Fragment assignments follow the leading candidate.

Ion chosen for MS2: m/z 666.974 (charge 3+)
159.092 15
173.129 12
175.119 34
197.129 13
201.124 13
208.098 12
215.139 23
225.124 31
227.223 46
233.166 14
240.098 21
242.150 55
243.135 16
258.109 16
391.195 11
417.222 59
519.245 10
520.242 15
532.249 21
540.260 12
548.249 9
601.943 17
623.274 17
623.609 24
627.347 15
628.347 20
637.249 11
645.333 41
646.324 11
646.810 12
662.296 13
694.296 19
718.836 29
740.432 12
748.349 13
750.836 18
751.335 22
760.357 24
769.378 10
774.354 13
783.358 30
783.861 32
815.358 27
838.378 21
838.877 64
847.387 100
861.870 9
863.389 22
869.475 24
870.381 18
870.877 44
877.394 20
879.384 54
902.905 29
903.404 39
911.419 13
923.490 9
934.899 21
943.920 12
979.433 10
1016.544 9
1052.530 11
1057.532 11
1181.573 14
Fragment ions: 175.119 -> y1 +R, 417.222 -> y3 +NQ, 532.249 -> y4 +D, 645.333 -> y5 +L, 760.357 -> y6 +D, 694.296 -> y11 2+, 750.836 -> y12 2+ +L, 815.358 -> y13 2+ +E, 879.384 -> y14 2+ +Q, 242.150 -> b2 +LQ, 979.433 -> b8, 1057.532 -> y9-CH4SO, 662.296 -> y11-CH4SO 2+, 718.836 -> y12-CH4SO 2+, 783.358 -> y13-CH4SO 2+, 847.387 -> y14-CH4SO 2+, 870.381 -> y14-H2O 2+, 870.877 -> y14-NH3 2+, 934.899 -> y15-NH3 2+, 225.124 -> b2-NH3, 751.335 -> y12 2+ isotope, 783.861 -> y13-CH4SO 2+ isotope
Sequence: LQQELEDTLM(+15.99)DLDNQR, carrying a sodium ion in place of a proton (+21.982 Da) at an undetermined site
Confidence: high
Lower-ranked matches: nothing close
Measured neutral mass: 1997.900 Da

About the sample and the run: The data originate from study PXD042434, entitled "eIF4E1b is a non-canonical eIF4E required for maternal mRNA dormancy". Sample from Danio rerio. Anti-GFP agarose immunoprecipitation from oocyte or embryo lysates, on-bead tryptic digestion; nanoLC (PepMap C18, 120 min gradient) on Orbitrap Exploris 480 or Orbitrap Eclipse with FAIMS, data-dependent acquisition. The digestion used trypsin. Peptide fragmentation: HCD.